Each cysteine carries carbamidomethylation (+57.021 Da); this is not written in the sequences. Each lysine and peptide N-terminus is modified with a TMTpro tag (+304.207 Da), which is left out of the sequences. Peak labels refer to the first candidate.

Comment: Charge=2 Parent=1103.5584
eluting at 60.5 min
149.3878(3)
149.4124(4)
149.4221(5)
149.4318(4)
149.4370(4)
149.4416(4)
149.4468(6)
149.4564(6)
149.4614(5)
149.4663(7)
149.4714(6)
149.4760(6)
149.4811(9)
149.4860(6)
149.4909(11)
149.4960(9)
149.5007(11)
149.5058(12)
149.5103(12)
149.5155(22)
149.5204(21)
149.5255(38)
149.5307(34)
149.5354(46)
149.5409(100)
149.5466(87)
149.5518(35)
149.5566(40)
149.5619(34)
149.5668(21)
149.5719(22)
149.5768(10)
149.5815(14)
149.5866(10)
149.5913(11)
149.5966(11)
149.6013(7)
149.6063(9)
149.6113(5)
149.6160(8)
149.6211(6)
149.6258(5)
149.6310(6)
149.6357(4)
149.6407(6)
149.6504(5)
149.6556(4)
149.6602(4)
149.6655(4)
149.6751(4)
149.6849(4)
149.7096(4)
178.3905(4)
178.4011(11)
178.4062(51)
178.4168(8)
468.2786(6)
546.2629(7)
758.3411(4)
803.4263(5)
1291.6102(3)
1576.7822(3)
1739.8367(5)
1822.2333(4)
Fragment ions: y4 at 546.26, y6 +PD at 758.34, b1 +Y at 468.28, b4 +YTA at 803.43
What it could be:
1. YYTAINFVATPDEQNR (good)
Molecular formula: C93[13C]7H149N23[15N]2O31 | Calculated mass: 2205.1027 Da | Mass error: -0.2 ppm | Protein match: Attractin (ATRN, O75882) | Position in protein: 1176-1191 | Observed mass: 2205.102 Da | Stretches of unproven order: Y2-A4, I5-T10, P11-D12, E13-R16

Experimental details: The sample analysed here came from Homo sapiens. HCT116 NP-40 lysates treated 30 min with 1 mM metabolite or water, heated 48-58 °C, soluble fraction pooled, SP3 trypsin/LysC digestion, TMTpro labelling, basic RP fractionation (12 fractions), nanoLC-MS/MS on Orbitrap Fusion Lumos, HCD MS2. Recorded for this sample: strain: HCT116; material: cell lysate; extract: soluble fraction after 48-58 °C heat gradient; multiplexed treatments: water control, O-acetyl-ADP-ribose, ADP-ribose, nicotinamide, NAD, AMP (1 mM each). Proteins were cut into peptides with trypsin. Spectra were recorded on Orbitrap Fusion Lumos using HCD fragmentation.